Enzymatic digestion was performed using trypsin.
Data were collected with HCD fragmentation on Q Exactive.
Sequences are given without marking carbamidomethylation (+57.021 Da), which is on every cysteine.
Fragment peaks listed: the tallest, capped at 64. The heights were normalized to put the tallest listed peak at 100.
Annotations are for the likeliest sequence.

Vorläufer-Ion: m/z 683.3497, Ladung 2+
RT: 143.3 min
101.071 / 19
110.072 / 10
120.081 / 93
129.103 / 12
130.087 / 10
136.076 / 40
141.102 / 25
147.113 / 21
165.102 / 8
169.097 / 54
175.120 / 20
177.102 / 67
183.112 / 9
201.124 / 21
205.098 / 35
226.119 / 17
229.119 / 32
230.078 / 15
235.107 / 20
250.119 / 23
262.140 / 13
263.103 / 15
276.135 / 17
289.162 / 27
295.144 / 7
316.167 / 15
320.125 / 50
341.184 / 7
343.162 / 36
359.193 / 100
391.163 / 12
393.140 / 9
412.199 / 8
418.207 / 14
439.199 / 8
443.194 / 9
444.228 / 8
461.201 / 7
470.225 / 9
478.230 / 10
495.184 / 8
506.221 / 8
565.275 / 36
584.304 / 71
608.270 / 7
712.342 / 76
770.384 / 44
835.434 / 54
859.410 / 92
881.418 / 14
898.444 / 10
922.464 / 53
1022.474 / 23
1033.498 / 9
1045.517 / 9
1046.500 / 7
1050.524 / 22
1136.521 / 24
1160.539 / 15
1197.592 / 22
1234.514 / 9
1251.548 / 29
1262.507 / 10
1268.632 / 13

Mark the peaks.
175.120 [y1], 835.434 [y7], 922.464 [y8], 1050.524 [y9], 1197.592 [y10], 1268.632 [y11], 169.097 [b2], 316.167 [b3], 444.228 [b4], 1033.498 [y9-NH3], 141.102 [a2], 101.071 [Q immonium], 120.081 [F immonium]

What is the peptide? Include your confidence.
PAFQSPEFSVTR
ID confidence: very likely
Lower-ranked matches: none in contention

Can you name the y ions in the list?
y1, y7, y8, y9, y10 and y11.

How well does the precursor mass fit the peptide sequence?
The expected m/z is 683.3435, making the error +9.1 ppm.